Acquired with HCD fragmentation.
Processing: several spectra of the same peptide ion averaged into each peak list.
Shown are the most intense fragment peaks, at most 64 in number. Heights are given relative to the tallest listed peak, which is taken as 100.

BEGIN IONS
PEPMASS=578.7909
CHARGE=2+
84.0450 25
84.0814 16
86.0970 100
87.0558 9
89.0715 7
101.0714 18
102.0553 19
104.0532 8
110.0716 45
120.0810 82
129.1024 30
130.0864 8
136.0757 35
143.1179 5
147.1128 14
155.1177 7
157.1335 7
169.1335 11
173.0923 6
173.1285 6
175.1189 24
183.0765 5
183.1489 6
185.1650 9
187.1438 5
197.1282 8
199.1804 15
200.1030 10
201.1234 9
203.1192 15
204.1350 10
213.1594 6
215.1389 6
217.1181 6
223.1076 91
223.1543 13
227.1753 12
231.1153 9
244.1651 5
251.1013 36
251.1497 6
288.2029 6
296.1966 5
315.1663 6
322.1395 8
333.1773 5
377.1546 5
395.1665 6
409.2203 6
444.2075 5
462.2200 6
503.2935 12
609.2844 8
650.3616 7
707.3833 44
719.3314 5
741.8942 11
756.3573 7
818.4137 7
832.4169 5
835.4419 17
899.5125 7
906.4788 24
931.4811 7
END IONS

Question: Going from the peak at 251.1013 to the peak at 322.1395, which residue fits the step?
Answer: The match is alanine (A): gap 71.0382, residue mass 71.0371.

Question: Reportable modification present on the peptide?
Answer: No.

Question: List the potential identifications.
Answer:
  SYAQGFSQLR, probability 0.99

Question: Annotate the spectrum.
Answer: 175.12 -> y_1; 288.20 -> y_2; 503.29 -> y_4; 650.36 -> y_5; 707.38 -> y_6; 835.44 -> y_7; 906.48 -> y_8; 251.10 -> b_2; 322.14 -> b_3; 818.41 -> y_7-NH3; 409.22 -> y_7-H2O++; 223.11 -> a_2; 200.10 -> internal AQ; 84.05 -> immonium Q-NH3; 86.10 -> immonium L/I; 101.07 -> immonium Q; 120.08 -> immonium F; 136.08 -> immonium Y

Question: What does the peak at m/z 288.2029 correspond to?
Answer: Ion y_2 is the peak at m/z 288.2029: the last 2 residues (LR), charge 1+.